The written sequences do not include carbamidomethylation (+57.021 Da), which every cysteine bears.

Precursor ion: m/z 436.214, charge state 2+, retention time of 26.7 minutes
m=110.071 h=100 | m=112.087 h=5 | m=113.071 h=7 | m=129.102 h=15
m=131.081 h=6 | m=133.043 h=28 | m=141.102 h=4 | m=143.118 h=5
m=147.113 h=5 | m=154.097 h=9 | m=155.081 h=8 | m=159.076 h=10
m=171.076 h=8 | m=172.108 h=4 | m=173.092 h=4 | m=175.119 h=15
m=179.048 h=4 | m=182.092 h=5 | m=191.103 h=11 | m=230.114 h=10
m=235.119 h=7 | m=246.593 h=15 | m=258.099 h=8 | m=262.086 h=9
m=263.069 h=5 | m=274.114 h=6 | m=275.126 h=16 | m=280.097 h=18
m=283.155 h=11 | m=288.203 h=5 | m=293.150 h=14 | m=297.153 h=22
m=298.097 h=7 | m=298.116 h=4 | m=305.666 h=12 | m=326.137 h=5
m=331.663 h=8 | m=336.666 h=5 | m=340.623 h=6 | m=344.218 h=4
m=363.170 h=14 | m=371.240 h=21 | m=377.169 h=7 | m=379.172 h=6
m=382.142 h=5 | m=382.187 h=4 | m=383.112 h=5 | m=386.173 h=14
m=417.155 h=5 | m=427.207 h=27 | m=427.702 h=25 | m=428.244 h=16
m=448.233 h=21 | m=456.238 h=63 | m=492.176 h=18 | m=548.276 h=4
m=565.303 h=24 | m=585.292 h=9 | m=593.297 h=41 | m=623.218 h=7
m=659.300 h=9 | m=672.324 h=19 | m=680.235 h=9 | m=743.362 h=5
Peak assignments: immonium H 110.071; immonium R-NH3 112.087; immonium C(cam) 133.043; a2 172.108; y1 175.119; b2-H2O 182.092; y2 288.203; y4^2+ 293.150; y5^2+ 336.666; p-H2O^2+ 427.207; p-NH3^2+ 427.702; y3 448.233; y4 585.292; y5 672.324; y6 743.362
Proposed peptide: QASHCLR
Estimated probability: 99%
Competing matches: none
Monoisotopic mass: 870.4130 Da
Matched intensity: 35%
Bonds covered: 6 of 6
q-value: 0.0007
Stretches of unproven order: none

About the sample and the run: Enzymatic digestion was performed using trypsin. How were the spectra acquired? On Orbitrap Exploris 480, using HCD.